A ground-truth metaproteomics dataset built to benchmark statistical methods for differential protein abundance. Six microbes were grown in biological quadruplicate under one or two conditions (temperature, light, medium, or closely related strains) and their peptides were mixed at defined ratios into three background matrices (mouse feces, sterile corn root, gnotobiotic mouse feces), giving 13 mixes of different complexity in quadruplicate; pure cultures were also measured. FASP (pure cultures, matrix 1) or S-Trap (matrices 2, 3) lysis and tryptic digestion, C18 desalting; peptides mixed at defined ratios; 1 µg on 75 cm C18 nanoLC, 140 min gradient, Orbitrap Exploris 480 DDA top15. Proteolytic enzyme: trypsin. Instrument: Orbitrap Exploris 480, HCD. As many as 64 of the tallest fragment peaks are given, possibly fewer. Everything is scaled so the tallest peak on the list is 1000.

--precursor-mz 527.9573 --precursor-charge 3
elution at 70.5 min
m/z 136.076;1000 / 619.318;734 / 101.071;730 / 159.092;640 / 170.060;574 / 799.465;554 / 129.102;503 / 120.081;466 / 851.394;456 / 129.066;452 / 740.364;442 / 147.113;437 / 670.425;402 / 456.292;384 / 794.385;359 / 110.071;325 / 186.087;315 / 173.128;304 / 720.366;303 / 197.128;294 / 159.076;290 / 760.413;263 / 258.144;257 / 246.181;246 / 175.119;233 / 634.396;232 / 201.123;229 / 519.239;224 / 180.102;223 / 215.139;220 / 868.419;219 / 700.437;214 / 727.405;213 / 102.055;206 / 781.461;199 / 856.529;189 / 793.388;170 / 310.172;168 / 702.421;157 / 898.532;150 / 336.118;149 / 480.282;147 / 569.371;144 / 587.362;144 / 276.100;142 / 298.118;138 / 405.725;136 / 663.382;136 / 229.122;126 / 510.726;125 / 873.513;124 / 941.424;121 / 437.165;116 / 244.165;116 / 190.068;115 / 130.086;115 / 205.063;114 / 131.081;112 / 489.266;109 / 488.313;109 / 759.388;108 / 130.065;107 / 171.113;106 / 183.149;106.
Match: GAGATLTHISAIGADVK (prob. 99%)
Monoisotopic mass: 1580.8522 Da
Precursor error: -1.4 ppm
Intensity explained: 22%
Backbone bonds with an ion: 6 of 16
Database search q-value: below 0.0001
Source protein: NADH-ubiquinone oxidoreductase subunit (RL0329, Q1MMI3)
Location: 111-127
Organism: Rhizobium johnstonii
What each peak is:
ion	m/z
a2	101.071
y1-H2O	129.102
b2	129.066
y1	147.113
Imm-H	110.071
b3	186.087
y8	760.413
y2	246.181
y15^2+	727.405
y1-NH3	130.086
y5	489.266
Looks chimeric with: SAVETLPLAR (2+), giving b2 159.076, y1 175.119, b3 258.144, y4 456.292, y6 670.425, y7 799.465, y8 898.532